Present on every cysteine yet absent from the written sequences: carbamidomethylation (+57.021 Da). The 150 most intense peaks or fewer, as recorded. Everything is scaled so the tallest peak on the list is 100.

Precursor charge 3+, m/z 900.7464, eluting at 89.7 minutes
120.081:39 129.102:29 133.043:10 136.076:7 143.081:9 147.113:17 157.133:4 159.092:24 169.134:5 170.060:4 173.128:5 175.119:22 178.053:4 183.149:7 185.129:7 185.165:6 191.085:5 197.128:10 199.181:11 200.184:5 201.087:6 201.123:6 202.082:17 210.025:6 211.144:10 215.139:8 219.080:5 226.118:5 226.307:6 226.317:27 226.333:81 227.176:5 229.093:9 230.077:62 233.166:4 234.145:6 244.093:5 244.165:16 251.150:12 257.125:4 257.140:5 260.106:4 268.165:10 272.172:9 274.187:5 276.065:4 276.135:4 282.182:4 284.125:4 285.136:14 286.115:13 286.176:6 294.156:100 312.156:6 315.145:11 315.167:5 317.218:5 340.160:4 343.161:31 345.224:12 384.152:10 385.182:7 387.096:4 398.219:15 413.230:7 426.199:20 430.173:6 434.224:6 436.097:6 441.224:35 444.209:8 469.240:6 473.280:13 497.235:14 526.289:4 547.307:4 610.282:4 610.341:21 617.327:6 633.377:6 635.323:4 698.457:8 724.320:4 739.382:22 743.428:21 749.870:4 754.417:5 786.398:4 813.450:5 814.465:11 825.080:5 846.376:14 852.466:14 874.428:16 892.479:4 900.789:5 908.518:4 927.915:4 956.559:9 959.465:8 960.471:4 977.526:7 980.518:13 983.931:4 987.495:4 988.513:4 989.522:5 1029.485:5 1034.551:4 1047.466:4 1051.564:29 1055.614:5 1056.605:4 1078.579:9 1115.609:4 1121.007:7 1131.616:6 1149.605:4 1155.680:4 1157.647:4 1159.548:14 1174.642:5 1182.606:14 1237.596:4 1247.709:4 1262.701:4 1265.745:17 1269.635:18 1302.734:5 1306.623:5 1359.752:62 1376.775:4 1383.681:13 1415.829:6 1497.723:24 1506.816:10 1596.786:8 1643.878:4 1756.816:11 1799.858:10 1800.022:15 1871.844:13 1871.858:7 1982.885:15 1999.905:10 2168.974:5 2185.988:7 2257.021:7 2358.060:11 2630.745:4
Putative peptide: NDITAWQDCVNNSMAQLEHQAVR - 99%
PTMs: only the fixed ones; Monoisotopic mass: 2699.2180 Da; Backbone bonds with an ion: 21 of 22; Neutral mass: 2699.217 Da; Residues whose order the peaks leave open: N1-D2
Fragment matches:
- Imm-C(cam), 133.04
- Imm-W, 159.09
- y1, 175.12
- a2, 202.08
- b2, 230.08
- internal-ITA-H2O, 268.17
- y2, 274.19
- internal-ITA, 286.18
- a3, 315.17
- b3, 343.16
- y3, 345.22
- b4-H2O, 426.20
- internal-WQD, 430.17
- b4, 444.21
- y4, 473.28
- b5-H2O, 497.24
- y9^2+, 526.29
- y5, 610.34
- y11^2+, 635.32
- y6, 739.38
- y7, 852.47
- y16-NH3^2+, 927.92
- y8, 980.52
- y9, 1051.56
- y10, 1182.61
- y11, 1269.64
- y12, 1383.68
- y13, 1497.72
- y14, 1596.79
- y15, 1756.82
- y16, 1871.84
- y17-NH3, 1982.89
- y17, 1999.91
- y18-NH3, 2168.97
- y18, 2185.99
- y19, 2257.02
- y20, 2358.06
Further peaks fit a co-eluting peptide: NNGVLFENQLLQIGLK [z=2] - y1 147.11, b2 229.09, b3 286.12, y3 317.22, b4 385.18, y10 1155.68, y11 1302.73, y12 1415.83

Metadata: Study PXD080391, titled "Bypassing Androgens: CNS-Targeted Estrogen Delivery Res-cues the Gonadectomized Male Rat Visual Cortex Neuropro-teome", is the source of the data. The origin of the sample is Rattus norvegicus. Conditions of this sample: strain: Brown Norway; material: visual cortex. enzyme=trypsin. Instrument for these spectra: Orbitrap Exploris 480.